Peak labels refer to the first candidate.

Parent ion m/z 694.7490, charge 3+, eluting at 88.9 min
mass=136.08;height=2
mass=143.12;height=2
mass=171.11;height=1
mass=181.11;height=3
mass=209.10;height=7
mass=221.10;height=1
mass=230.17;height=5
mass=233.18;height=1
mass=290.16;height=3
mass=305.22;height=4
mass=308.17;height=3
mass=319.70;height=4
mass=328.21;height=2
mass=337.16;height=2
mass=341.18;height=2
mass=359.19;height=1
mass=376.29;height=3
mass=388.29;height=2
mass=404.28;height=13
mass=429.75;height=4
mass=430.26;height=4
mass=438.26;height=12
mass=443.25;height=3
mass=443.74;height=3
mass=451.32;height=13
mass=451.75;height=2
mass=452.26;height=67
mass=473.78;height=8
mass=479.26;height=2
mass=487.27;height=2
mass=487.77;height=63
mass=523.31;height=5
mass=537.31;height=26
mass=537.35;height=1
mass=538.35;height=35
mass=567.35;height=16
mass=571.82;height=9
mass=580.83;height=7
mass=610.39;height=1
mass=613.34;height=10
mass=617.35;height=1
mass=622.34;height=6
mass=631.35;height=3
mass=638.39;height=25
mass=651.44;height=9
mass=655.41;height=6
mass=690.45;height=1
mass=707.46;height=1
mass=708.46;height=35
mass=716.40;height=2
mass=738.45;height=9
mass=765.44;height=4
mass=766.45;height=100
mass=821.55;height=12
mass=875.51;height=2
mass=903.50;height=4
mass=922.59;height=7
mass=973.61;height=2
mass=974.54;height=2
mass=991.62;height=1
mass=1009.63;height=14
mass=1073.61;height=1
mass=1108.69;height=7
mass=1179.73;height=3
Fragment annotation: y1 +K[TMTpro] at 451.32, y2 +S at 538.35, y3 +I at 651.44, y4 +G at 708.46, y5 +L at 821.55, y6 +T at 922.59, y7 +S at 1009.63, y8 +V at 1108.69, y9 +A at 1179.73, b1 +[TMTpro]-V at 404.28, b2 +Y at 567.35, b3 +A at 638.39, b4 +Q at 766.45, b5 +H at 903.50, b5++ at 452.26, b6 +A at 974.54, b6++ at 487.77, b7 +V at 1073.61, b7++ at 537.31, b8++ +S at 580.83, b9++ +T at 631.35, b11++ +LG at 716.40, y4-H2O at 690.45, y7-H2O at 991.62, b5-H2O++ at 443.25, b5-NH3++ at 443.74, b6-NH3++ at 479.26, b8-H2O++ at 571.82, b9-H2O++ at 622.34, a1 at 376.29, a3 at 610.39, a4 at 738.45, a5 at 875.51, internal-AV-CO at 143.12, internal-AV at 171.11, internal-HA-CO at 181.11, internal-HA at 209.10, internal-HAV at 308.17, internal-AQH at 337.16, internal-AVST at 359.19, immonium Y at 136.08, tag ion at 305.22
Best match: [TMTpro]-VYAQHAVSTLGISK[TMTpro]
Match confidence: 99%
Formula: C82[13C]14H158N20[15N]4O26 | Precursor mass error: +5.8 ppm | Explained intensity: 87% | Bonds covered: 13 of 13 | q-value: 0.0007 | From protein: Inactive hydroxysteroid dehydrogenase-like protein 1 (Hsdl1, Q8BTX9) | Precursor neutral mass: 2081.225 Da

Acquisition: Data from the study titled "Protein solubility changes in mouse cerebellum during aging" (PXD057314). The sample is from Mus musculus. Sample details: run type: fraction series; material: cerebellum; fraction: 30. The digest was prepared with trypsin. Tandem mass spectra were obtained on Orbitrap Exploris 480 by means of HCD fragmentation.